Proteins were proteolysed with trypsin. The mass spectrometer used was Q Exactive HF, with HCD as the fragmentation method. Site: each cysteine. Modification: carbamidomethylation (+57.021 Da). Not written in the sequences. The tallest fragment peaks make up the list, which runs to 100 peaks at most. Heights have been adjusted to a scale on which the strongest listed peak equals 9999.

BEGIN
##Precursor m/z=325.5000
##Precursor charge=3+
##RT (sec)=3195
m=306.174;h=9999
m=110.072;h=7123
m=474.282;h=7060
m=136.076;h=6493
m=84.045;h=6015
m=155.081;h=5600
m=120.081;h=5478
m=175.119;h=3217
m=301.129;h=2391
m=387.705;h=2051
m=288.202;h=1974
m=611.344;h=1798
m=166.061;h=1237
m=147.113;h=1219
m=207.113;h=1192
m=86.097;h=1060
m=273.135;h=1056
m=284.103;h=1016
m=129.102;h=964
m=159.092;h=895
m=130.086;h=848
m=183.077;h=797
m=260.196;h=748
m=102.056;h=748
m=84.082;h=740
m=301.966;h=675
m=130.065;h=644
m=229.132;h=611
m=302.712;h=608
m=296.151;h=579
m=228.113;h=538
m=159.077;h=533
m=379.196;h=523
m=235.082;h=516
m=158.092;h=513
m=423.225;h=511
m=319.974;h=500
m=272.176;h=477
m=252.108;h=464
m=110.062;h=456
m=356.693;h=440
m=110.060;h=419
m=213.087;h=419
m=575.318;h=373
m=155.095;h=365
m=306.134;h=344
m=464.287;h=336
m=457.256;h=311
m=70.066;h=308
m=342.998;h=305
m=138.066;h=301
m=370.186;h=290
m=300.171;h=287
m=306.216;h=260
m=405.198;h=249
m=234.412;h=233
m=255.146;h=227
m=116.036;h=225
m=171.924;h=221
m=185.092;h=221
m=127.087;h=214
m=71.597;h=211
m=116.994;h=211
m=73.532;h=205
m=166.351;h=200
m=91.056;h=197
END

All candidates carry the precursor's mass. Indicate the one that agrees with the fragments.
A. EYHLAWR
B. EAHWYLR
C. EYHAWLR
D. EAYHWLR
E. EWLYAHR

D fits best.

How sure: very high
Peak assignments:
ion	m/z
y1	175.119
y2	288.202
y3	474.282
y4	611.344
y4++	306.174
y5++	387.705
y6++	423.225
y1-NH3	158.092
y3-NH3	457.256
y3-NH3++	229.132
y5-NH3++	379.196
b2-H2O	183.077
a1	102.056
internal WL-CO	272.176
internal YH-CO	273.135
internal WL	300.171
internal YH	301.129
imm(E-H2O)	84.045
imm(L/I)	86.097
imm(H)	110.072
imm(Y)	136.076
imm(W)	159.092